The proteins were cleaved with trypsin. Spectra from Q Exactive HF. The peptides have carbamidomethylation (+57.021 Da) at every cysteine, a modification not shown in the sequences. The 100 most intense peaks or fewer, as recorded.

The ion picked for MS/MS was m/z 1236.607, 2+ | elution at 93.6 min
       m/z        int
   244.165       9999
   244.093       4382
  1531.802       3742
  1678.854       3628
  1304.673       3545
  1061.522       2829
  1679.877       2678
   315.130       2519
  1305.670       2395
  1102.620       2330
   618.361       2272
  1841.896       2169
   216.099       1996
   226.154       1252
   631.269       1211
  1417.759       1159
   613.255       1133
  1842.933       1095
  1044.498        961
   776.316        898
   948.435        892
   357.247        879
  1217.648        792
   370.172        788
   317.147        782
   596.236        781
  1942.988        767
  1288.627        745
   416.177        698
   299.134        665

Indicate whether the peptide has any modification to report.
No, nothing to report.

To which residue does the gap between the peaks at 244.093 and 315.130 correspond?
A residue mass of 71.037, that of alanine (A), matches the observed gap of 71.037.

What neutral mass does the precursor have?
A neutral mass of 2471.199 Da follows from (m/z − 1.00728) × 2.

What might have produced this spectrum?
1. DQATNTYFNISDNKEINFLPK [99%]

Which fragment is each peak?
- 244.17: y_2
- 357.25: y_3
- 618.36: y_5
- 1102.62: y_9
- 1217.65: y_10
- 1304.67: y_11
- 1417.76: y_12
- 1531.80: y_13
- 1678.85: y_14
- 1942.99: y_16
- 244.09: b_2
- 315.13: b_3
- 416.18: b_4
- 631.27: b_6
- 226.15: y_2-H2O
- 613.26: b_6-H2O
- 776.32: b_7-H2O
- 216.10: a_2
- 299.13: int. TNT-H2O
- 317.15: int. TNT
- 1305.67: y_11 isotope